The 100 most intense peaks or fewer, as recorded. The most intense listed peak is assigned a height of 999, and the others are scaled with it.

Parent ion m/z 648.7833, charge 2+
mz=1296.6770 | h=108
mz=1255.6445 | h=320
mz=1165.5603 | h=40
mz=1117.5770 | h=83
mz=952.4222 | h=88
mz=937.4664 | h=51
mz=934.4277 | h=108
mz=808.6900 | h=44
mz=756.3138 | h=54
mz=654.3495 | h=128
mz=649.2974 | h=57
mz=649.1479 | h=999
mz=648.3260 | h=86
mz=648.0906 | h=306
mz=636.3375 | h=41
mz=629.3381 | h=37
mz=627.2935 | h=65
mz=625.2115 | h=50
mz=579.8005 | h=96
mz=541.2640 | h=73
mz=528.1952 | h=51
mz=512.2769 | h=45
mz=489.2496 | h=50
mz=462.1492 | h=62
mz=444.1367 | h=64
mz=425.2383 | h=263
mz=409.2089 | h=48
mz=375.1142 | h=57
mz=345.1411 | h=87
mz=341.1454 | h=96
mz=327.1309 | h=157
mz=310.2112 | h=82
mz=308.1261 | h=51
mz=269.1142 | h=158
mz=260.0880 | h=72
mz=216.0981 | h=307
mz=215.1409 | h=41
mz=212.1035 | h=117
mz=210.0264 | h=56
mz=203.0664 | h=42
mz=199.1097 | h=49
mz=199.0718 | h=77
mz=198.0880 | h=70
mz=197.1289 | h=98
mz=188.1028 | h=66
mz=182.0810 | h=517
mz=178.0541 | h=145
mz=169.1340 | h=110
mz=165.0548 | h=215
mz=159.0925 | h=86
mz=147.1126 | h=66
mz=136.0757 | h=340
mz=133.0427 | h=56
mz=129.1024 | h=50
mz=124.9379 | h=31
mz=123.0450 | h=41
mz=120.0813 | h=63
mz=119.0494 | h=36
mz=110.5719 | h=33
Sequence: NTEPVLDSDGSY
Reliability: 99%
Other candidates: none
PTMs: none
Formula: C54H81N13O24
Intensity explained: 46%
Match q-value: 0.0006
Precursor neutral mass: 1295.552 Da
Order taken from the database: N1-T2, P4-V5, S8-G10
Labelled peaks: 136.0757 -> imm. Y, 169.1340 -> int PV-CO, 182.0810 -> y1, 188.1028 -> a2, 197.1289 -> int PV, 198.0880 -> b2-H2O, 199.0718 -> b2-NH3, 203.0664 -> int DS, 216.0981 -> b2, 260.0880 -> int SDG, 269.1142 -> y2, 308.1261 -> y3-H2O, 310.2112 -> int PVL, 327.1309 -> b3-H2O, 345.1411 -> b3, 375.1142 -> int DSDG, 425.2383 -> int PVLD, 512.2769 -> int PVLDS, 528.1952 -> y5, 541.2640 -> b5, 625.2115 -> y6-H2O, 636.3375 -> b6-H2O, 654.3495 -> b6, 756.3138 -> y7, 934.4277 -> y9-H2O, 952.4222 -> y9

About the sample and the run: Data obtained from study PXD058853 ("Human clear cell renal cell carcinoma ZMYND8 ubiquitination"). Organism of origin: Homo sapiens. Proteolysis: trypsin. Instrument | LTQ Orbitrap Elite. Note that fragments of known charge are reported as if singly charged.